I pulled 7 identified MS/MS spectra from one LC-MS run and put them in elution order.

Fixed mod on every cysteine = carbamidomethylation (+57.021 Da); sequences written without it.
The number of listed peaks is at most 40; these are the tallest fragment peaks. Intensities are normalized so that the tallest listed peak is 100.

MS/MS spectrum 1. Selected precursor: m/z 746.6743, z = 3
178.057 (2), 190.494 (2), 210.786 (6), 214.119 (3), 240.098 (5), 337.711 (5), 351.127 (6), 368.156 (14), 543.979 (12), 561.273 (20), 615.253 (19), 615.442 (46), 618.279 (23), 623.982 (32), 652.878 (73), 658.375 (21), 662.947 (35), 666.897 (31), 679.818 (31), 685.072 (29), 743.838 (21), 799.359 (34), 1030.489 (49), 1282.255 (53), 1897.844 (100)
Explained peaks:
658.375 → y6
1030.489 → y9
679.818 → y13 2+
743.838 → y14 2+
240.098 → b2
368.156 → b3
799.359 → y15-NH3 2+
351.127 → b3-NH3
Candidate peptides:
1) [Gln->pyro-Glu]-QQQQQQQGEAAPCDAAGQRR - 90%
PTMs: cyclisation to pyroglutamate on the N-terminus | Precursor error: +0.8 ppm | Bond coverage: 6 of 19

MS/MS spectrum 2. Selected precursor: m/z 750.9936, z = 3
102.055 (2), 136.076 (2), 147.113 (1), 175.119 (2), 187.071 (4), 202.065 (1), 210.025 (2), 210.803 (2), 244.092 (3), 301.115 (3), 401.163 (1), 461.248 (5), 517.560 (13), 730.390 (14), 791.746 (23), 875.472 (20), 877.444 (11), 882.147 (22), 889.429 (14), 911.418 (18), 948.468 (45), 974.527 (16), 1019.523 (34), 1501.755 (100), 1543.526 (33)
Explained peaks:
147.113 → y1
877.444 → y8
948.468 → y9
1019.523 → y10
911.418 → y18 2+
244.092 → b3
301.115 → b4
102.055 → Imm-E
Candidate peptides:
1) GGEGEGAEDSDDIAAAKEAEAMK - 90%
PTMs: none | Precursor error: -0.2 ppm | Bond coverage: 7 of 22

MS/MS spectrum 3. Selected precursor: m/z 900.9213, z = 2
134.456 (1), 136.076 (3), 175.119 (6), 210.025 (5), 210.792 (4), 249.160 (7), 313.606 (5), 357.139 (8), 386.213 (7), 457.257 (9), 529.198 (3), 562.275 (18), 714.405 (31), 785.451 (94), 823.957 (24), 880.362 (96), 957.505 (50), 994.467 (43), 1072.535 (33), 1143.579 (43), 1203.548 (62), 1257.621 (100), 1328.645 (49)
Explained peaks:
175.119 → y1
714.405 → y6
785.451 → y7
957.505 → y9
1072.535 → y10
1143.579 → y11
1257.621 → y12
1328.645 → y13
Candidate peptides:
1) SGADAAANADGDAPLLSER - 90%
PTMs: none | Precursor error: -0.3 ppm | Bond coverage: 8 of 18

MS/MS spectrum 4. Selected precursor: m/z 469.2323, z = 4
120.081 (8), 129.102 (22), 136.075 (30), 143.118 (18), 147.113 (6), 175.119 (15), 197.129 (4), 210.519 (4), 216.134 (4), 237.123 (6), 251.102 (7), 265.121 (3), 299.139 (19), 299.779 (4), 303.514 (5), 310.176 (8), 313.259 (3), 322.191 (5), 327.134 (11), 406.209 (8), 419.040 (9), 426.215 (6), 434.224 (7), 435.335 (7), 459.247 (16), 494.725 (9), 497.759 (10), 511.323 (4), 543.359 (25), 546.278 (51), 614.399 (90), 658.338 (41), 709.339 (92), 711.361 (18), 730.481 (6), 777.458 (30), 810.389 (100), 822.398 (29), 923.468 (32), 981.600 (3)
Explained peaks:
175.119 → y1
322.191 → y2
459.247 → y3
546.278 → y4
709.339 → y5
237.123 → y5 3+
810.389 → y6
923.468 → y7
497.759 → y8 2+
143.118 → a2
216.134 → internal SK
251.102 → internal YS
120.081 → Imm-F
136.075 → Imm-Y
Candidate peptides:
1) AVSKDYTDALTYSHFR - 99%
PTMs: none | Precursor error: -0.3 ppm | Bond coverage: 8 of 15

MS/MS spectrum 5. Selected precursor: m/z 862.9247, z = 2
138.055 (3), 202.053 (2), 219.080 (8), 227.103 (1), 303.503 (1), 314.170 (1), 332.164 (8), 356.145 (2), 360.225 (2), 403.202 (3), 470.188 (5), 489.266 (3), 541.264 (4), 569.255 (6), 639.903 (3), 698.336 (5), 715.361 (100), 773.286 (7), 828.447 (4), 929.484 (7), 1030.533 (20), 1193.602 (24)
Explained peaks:
360.225 → y3
489.266 → y4
715.361 → y6
828.447 → y7
929.484 → y8
1030.533 → y9
1193.602 → y10
219.080 → b2
332.164 → b3
403.202 → b4
698.336 → y6-NH3
227.103 → internal PE
314.170 → internal LAE
356.145 → internal PEE
470.188 → internal PEEN
569.255 → internal PEENV
Candidate peptides:
1) AM[Oxidation]LAEYTTIPEENVK - 99%
PTMs: oxidation on M2 | Precursor error: +0.6 ppm | Bond coverage: 10 of 14

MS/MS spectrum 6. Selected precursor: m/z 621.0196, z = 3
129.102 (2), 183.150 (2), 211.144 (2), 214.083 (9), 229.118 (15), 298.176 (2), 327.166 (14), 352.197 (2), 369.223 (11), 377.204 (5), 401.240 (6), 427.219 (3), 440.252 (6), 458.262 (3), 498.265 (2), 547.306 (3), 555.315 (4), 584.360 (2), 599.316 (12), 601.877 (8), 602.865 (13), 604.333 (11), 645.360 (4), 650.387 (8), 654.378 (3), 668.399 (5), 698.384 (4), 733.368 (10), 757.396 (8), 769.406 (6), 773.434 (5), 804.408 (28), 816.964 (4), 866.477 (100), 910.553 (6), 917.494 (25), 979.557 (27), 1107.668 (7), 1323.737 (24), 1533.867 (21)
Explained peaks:
369.223 → y3
498.265 → y4
599.316 → y5
698.384 → y6
769.406 → y7
866.477 → y8
979.557 → y9
1107.668 → y10
1323.737 → y12
1533.867 → y14
816.964 → y15 2+
229.118 → b2
352.197 → y3-NH3
183.150 → internal PL-CO
211.144 → internal PL
298.176 → internal PLS
427.219 → internal PLSE
458.262 → internal LSEK
555.315 → internal PLSEK
668.399 → internal PLSEKL
Candidate peptides:
1) VEVPLSEKLPAVTEPPR - 99%
PTMs: none | Precursor error: +0.7 ppm | Bond coverage: 11 of 16

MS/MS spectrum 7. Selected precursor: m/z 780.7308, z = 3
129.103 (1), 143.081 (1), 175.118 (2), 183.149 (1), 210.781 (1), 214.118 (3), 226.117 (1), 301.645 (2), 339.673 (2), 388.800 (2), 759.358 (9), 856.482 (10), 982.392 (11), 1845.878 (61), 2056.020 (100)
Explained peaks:
175.118 → y1
759.358 → y12 2+
1845.878 → y16
2056.020 → y18
143.081 → b2
214.118 → b3
Candidate peptides:
1) AAAAPLTAGVPASDREQWLMER - 90%
PTMs: none | Precursor error: +0.6 ppm | Bond coverage: 6 of 21

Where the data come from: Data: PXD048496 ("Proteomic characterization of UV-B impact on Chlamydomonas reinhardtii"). Biological source: Chlamydomonas reinhardtii. Cells disrupted with glass beads; membrane-enriched pellet solubilized in SDS/Laemmli, stacked in NuPAGE gel, in-gel trypsin digestion; nanoLC-MS/MS on a C18 column with 120-min gradient, Q Exactive HF, label-free. Proteins were digested with trypsin. The mass spectrometer used for acquisition was Q Exactive HF.